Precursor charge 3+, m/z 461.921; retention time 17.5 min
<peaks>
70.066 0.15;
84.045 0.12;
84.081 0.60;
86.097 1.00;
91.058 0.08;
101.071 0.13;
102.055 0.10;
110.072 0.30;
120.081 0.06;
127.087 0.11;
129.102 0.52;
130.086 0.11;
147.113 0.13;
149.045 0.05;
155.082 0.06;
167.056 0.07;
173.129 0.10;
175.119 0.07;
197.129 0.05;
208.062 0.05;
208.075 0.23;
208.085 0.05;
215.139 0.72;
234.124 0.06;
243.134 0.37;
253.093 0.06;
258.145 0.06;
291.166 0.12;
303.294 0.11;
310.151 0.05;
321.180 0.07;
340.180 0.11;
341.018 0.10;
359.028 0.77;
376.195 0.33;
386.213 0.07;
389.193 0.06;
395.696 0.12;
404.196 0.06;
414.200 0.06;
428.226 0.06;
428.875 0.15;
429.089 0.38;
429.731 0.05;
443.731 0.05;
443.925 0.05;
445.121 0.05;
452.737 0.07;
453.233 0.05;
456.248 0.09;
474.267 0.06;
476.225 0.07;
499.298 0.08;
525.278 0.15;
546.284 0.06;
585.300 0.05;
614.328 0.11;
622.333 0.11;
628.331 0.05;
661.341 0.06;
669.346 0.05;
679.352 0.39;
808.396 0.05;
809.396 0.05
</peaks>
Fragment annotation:
ion	m/z
y1	147.113
y4	474.267
y10^2+	628.331
b5	669.346
y1-18	129.102
y1-17	130.086
y2-17	258.145
y5-17	585.300
b3-18	386.213
b9-18^2+	546.284
parent-17^3+	456.248
int FQQ	404.196
Q-17 immonium	84.045
K-17 immonium	84.081
L/I immonium	86.097
Q immonium	101.071
H immonium	110.072
F immonium	120.081
Best hit: KFQQHIQAQQK
Estimated confidence: probable
PTMs: none | Elemental formula: C61H98N20O17 | Theoretical neutral mass: 1382.7419 Da | Organism: Mus musculus | Residues the ladder does not order: F2-H5, I6-Q7, A8-Q10

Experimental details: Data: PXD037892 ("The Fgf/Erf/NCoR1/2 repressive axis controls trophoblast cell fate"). The sample is from Mus musculus. For digestion, trypsin was used. Peptide fragmentation: HCD.